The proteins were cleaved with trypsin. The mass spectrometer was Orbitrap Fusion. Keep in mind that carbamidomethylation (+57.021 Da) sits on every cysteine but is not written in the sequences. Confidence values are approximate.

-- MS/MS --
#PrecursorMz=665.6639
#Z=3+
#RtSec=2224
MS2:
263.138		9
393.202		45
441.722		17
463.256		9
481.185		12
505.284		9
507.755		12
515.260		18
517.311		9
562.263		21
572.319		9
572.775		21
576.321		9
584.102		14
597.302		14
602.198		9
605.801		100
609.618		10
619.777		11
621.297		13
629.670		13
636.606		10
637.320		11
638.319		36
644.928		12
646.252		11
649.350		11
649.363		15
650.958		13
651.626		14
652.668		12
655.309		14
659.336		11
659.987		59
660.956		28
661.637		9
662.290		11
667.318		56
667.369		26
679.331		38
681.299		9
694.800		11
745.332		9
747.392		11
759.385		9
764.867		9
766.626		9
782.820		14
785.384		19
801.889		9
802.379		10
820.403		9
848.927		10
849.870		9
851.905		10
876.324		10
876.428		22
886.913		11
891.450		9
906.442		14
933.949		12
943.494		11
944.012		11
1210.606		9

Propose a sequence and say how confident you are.
KGVSEHFPFDEDTLVFK, probability 0.99

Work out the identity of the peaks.
* 393.20 = b7^2+
* 441.72 = b8^2+
* 515.26 = b9^2+
* 572.78 = b10^2+
* 597.30 = y10-NH3^2+
* 605.80 = y10^2+
* 621.30 = b6-NH3
* 638.32 = b6
* 659.99 = prec-NH3^3+
* 679.33 = y11^2+
* 694.80 = b12^2+
* 745.33 = b13^2+
* 785.38 = b7
* 801.89 = b14^2+
* 933.95 = y16^2+
* 1210.61 = y10

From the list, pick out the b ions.
b6, b7, b8, b9, b10, b12, b13 and b14.

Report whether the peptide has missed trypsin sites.
1, C-terminal to K1.

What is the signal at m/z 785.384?
m/z 785.384 is b7: the first 7 residues (KGVSEHF), charge 1+.

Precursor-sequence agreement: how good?
We calculate m/z 665.6668, so the error is -4.3 ppm.